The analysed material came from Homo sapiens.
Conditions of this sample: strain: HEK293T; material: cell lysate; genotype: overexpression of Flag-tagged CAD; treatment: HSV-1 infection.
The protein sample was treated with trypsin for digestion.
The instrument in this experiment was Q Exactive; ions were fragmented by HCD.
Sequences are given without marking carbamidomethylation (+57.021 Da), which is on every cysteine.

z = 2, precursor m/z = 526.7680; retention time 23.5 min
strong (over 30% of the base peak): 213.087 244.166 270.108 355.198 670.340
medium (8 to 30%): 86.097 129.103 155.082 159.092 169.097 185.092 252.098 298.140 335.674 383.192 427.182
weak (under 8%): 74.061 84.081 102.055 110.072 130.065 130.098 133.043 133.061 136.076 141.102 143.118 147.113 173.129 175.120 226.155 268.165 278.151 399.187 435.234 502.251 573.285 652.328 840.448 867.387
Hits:
1. DPGLPAEEPK	firm
Modifications: none
Molecular formula: C46H73N11O17
Matched intensity: 85%
Bonds covered: 7 of 9
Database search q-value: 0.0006
Species: Homo sapiens
Precursor neutral mass: 1051.521 Da
Order not shown by the fragments: D1-P2
Matched peaks:
m/z 147.113: y1
m/z 244.166: y2
m/z 502.251: y4
m/z 573.285: y5
m/z 670.340: y6
m/z 335.674: y6 2+
m/z 840.448: y8
m/z 213.087: b2
m/z 270.108: b3
m/z 383.192: b4
m/z 129.103: y1-H2O
m/z 226.155: y2-H2O
m/z 355.198: y3-H2O
m/z 652.328: y6-H2O
m/z 252.098: b3-H2O
m/z 185.092: a2
m/z 141.102: PA-CO internal
m/z 155.082: PG internal
m/z 169.097: PA internal
m/z 268.165: PGL internal
m/z 298.140: PAE internal
m/z 427.182: PAEE internal
m/z 84.081: imm. K-NH3
m/z 86.097: imm. L/I
m/z 102.055: imm. E